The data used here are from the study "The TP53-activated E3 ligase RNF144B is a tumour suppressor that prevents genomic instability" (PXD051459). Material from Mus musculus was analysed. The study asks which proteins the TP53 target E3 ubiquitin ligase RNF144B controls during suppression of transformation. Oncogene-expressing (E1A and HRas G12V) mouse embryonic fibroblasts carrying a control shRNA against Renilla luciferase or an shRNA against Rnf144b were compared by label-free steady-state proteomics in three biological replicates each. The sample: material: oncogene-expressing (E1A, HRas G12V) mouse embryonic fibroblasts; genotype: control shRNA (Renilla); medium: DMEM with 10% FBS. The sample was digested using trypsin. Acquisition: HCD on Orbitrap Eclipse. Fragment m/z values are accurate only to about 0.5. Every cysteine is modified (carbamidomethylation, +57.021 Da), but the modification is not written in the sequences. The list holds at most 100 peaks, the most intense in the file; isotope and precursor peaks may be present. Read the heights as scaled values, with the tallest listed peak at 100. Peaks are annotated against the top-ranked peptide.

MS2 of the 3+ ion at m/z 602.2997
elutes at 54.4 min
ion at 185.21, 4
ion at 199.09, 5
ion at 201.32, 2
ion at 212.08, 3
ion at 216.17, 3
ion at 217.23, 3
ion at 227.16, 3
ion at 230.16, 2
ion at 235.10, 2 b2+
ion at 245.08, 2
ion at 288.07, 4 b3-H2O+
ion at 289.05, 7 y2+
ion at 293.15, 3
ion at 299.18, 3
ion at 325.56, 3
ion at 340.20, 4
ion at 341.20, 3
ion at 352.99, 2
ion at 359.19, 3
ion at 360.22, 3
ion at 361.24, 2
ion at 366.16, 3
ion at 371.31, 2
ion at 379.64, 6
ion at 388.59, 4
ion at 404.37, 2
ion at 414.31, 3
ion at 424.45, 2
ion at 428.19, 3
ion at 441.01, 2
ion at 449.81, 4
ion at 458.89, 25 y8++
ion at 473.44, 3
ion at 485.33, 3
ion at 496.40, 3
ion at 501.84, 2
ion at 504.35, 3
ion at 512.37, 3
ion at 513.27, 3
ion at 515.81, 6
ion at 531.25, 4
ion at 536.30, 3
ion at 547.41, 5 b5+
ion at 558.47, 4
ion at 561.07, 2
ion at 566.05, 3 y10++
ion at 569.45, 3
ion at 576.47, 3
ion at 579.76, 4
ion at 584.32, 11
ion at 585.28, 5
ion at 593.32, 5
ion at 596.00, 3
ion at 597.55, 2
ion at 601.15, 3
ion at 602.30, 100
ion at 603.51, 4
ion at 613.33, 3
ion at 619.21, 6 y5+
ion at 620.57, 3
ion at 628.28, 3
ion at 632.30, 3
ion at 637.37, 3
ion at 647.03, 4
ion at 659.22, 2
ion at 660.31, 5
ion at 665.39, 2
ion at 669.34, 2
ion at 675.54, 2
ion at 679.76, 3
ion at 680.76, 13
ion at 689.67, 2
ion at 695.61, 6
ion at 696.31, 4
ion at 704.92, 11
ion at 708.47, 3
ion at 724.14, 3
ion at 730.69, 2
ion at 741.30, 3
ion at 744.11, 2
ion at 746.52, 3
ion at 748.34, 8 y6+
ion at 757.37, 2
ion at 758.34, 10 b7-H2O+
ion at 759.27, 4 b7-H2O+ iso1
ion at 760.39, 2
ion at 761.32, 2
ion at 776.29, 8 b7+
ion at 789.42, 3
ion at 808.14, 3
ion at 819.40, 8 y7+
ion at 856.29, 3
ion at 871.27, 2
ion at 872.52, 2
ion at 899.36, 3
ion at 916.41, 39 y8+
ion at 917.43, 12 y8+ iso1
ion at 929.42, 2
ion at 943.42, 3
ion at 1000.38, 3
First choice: FSALQQTLPAENTDNR (secure)
Modifications: none; Formula: C76H121N23O28; Error: +1.2 ppm; Explained intensity: 27%; Backbone bonds with an ion: 9 of 15; Source protein: Eukaryotic translation initiation factor 4 gamma 1 (Eif4g1, Q6NZJ6); Position in protein: 1125-1140; Protein's organism: Mus musculus; Measured neutral mass: 1803.877 Da